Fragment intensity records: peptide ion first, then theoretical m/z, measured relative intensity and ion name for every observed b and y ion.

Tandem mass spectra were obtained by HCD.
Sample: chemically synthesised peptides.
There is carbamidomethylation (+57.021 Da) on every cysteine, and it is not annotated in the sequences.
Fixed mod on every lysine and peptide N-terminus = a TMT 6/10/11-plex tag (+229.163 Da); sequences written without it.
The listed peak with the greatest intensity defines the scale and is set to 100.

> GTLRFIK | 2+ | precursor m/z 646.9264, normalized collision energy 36
287.192   13 b(1)
329.216   9 b(4)^2
376.276   100 y(1)
388.239   19 b(2)
396.768   5 y(4)^2
402.750   8 b(5)^2
453.310   17 y(5)^2
459.292   16 b(6)^2
489.360   38 y(2)
501.323   23 b(3)
503.834   5 y(6)^2
636.428   60 y(3)
657.424   38 b(4)
792.529   7 y(4)
804.493   20 b(5)
905.613   8 y(5)
917.577   34 b(6)
1006.661   6 y(6)

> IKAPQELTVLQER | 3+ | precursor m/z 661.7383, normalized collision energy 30
175.119   67 y(1)
343.254   17 b(1)
350.760   33 b(2)^2
386.278   100 b(3)^2
498.834   50 b(5)^2
545.304   17 y(4)
563.355   100 b(6)^2
619.897   67 b(7)^2
644.373   17 y(5)
670.421   67 b(8)^2
719.955   67 b(9)^2
745.420   50 y(6)
771.549   17 b(3)
776.497   50 b(10)^2
820.980   50 y(12)^2
840.527   17 b(11)^2
858.504   50 y(7)
905.048   50 b(12)^2
987.547   33 y(8)
1212.658   67 y(10)

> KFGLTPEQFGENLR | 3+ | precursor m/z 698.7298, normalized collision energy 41
175.119   57 y(1)
288.203   13 y(2)
294.218   23 b(1)^2
367.752   19 b(2)^2
368.193   6 y(6)^2
396.263   100 b(3)^2
402.246   29 y(3)
452.805   55 b(4)^2
503.328   53 b(5)^2
531.289   4 y(4)
545.270   2 y(9)^2
551.855   2 b(6)^2
587.428   20 b(1)
588.310   27 y(5)
616.376   25 b(7)^2
680.405   17 b(8)^2
734.497   7 b(2)
735.378   25 y(6)
753.940   2 b(9)^2
782.450   3 b(10)^2
791.518   19 b(3)
846.972   1 b(11)^2
863.437   24 y(7)
904.602   12 b(4)
992.480   14 y(8)
1005.650   9 b(5)
1089.532   42 y(9)
1190.580   5 y(10)
1231.745   2 b(7)
1303.664   2 y(11)
1360.686   5 y(12)
1507.754   5 y(13)

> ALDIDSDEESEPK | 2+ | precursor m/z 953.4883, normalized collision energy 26
301.207   14 b(1)
376.276   4 y(1)
414.291   14 b(2)
473.328   100 y(2)
529.318   53 b(3)
602.371   7 y(3)
642.402   13 b(4)
689.403   16 y(4)
757.429   44 b(5)
818.446   8 y(5)
844.461   4 b(6)
947.488   22 y(6)
959.488   25 b(7)
1062.515   4 y(7)
1088.531   9 b(8)
1149.547   34 y(8)
1217.573   14 b(9)
1264.574   14 y(9)
1304.605   6 b(10)
1377.658   27 y(10)
1433.648   45 b(11)
1492.685   9 y(11)
1605.769   7 y(12)